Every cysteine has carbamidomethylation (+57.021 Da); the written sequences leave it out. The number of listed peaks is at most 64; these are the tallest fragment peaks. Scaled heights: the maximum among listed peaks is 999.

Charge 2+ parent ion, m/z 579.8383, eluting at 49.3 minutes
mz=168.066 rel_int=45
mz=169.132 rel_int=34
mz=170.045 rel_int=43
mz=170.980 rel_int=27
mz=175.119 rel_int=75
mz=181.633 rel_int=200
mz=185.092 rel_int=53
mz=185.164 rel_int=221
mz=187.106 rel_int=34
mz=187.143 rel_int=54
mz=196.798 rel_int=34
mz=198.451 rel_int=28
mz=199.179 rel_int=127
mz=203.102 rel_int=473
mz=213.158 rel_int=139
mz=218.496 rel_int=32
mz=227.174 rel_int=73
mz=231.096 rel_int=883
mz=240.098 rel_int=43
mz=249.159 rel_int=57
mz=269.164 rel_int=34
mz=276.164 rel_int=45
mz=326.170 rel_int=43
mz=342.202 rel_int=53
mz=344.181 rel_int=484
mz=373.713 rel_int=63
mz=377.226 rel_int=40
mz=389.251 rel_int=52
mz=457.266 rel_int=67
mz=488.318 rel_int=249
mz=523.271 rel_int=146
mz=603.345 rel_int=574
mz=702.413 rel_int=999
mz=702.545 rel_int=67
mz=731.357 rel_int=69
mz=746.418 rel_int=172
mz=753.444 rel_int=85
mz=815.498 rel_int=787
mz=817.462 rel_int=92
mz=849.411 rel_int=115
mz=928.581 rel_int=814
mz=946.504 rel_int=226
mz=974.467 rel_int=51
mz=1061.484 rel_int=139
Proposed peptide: TELLVDVITR (0.99)
Modifications: none
Molecular formula: C51H91N13O17
Theoretical neutral mass: 1157.6656 Da
Error: -3.1 ppm
Intensity explained: 75%
Bond coverage: 8 of 9
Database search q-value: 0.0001
Measured neutral mass: 1157.662 Da
Stretches of unproven order: T1-E2
Fragment matches:
mz=168.066 rel_int=45 ann=?
mz=169.132 rel_int=34 ann=?
mz=170.045 rel_int=43 ann=?
mz=170.980 rel_int=27 ann=?
mz=175.119 rel_int=75 ann=y1
mz=181.633 rel_int=200 ann=?
mz=185.092 rel_int=53 ann=?
mz=185.164 rel_int=221 ann=int(LV-CO)
mz=187.106 rel_int=34 ann=?
mz=187.143 rel_int=54 ann=?
mz=196.798 rel_int=34 ann=?
mz=198.451 rel_int=28 ann=?
mz=199.179 rel_int=127 ann=int(LL-CO)
mz=203.102 rel_int=473 ann=a2
mz=213.158 rel_int=139 ann=int(LV)
mz=218.496 rel_int=32 ann=?
mz=227.174 rel_int=73 ann=int(LL)
mz=231.096 rel_int=883 ann=b2
mz=240.098 rel_int=43 ann=?
mz=249.159 rel_int=57 ann=?
mz=269.164 rel_int=34 ann=?
mz=276.164 rel_int=45 ann=y2
mz=326.170 rel_int=43 ann=b3-H2O
mz=342.202 rel_int=53 ann=?
mz=344.181 rel_int=484 ann=b3
mz=373.713 rel_int=63 ann=?
mz=377.226 rel_int=40 ann=?
mz=389.251 rel_int=52 ann=y3
mz=457.266 rel_int=67 ann=b4
mz=488.318 rel_int=249 ann=y4
mz=523.271 rel_int=146 ann=?
mz=603.345 rel_int=574 ann=y5
mz=702.413 rel_int=999 ann=y6
mz=702.545 rel_int=67 ann=?
mz=731.357 rel_int=69 ann=?
mz=746.418 rel_int=172 ann=?
mz=753.444 rel_int=85 ann=?
mz=815.498 rel_int=787 ann=y7
mz=817.462 rel_int=92 ann=?
mz=849.411 rel_int=115 ann=?
mz=928.581 rel_int=814 ann=y8
mz=946.504 rel_int=226 ann=?
mz=974.467 rel_int=51 ann=?
mz=1061.484 rel_int=139 ann=?

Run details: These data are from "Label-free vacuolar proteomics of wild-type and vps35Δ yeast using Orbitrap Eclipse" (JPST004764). The sample was sourced from Saccharomyces cerevisiae. For digestion, trypsin was used. MS/MS on Orbitrap Eclipse, fragmentation by HCD.